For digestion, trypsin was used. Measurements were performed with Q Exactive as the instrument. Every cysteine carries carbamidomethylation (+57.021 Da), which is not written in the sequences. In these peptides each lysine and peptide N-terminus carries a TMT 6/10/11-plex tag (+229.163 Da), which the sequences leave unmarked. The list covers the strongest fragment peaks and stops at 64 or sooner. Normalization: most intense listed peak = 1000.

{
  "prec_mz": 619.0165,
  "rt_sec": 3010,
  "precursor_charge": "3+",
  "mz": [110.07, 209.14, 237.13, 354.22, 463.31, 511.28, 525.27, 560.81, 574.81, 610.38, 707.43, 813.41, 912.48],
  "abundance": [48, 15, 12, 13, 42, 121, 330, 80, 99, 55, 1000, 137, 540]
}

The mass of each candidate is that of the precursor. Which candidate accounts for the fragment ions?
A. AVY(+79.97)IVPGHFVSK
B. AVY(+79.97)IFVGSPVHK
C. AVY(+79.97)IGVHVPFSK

Pick C, AVY(+79.97)IGVHVPFSK. Tally of matched b and y ions: 1 for A, 0 for B and 8 for C.

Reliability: very high, 99%
Assignments: Imm-H = 110.07, VH-CO internal = 209.14, VH internal = 237.13, y4(2+) = 354.22, y2 = 463.31, b7(2+) = 525.27, b8(2+) = 574.81, y3 = 610.38, y4 = 707.43, b5 = 813.41, b6 = 912.48